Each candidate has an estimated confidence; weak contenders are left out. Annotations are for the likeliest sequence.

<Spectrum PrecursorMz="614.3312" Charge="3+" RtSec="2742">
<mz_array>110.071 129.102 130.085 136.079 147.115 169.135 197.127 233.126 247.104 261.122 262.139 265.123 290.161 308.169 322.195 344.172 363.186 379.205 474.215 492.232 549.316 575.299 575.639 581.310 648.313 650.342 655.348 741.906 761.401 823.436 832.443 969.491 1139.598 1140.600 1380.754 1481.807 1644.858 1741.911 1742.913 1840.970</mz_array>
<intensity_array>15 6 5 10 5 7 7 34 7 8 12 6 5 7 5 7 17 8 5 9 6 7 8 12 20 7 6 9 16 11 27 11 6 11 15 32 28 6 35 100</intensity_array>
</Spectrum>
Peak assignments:
- y1, 147.115
- y2, 262.139
- y3, 363.186
- y4, 492.232
- y6, 648.313
- y7, 761.401
- y8, 832.443
- y9, 969.491
- y11, 1139.598
- y13 2+, 655.348
- y14, 1380.754
- y15, 1481.807
- y16, 1644.858
- y17, 1741.911
- y17 3+, 581.310
- b2, 197.127
- y1-H2O, 129.102
- y1-NH3, 130.085
- y4-H2O, 474.215
- a2, 169.135
- precursor, 1840.970
- internal PY-CO, 233.126
- internal PY, 261.122
- internal GLH, 308.169
- internal GLHA, 379.205
- immonium H, 110.071
- immonium Y, 136.079
Putative IDs:
  VPYTAGIGLHAIGVETDK	confident, 99%
Monoisotopic mass: 1839.9731 Da | Precursor mass error: -0.7 ppm | Precursor neutral mass: 1839.972 Da | Residues the ladder does not order: G6-I7, G8-L9, G13-V14

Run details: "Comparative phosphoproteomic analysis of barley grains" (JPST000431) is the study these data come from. Sample conditions: organism: Hordeum vulgare; material: seed embryo; extract: phosphopeptide enrichment (HAMMOC). The protease here was trypsin. The instrument was TripleTOF 5600.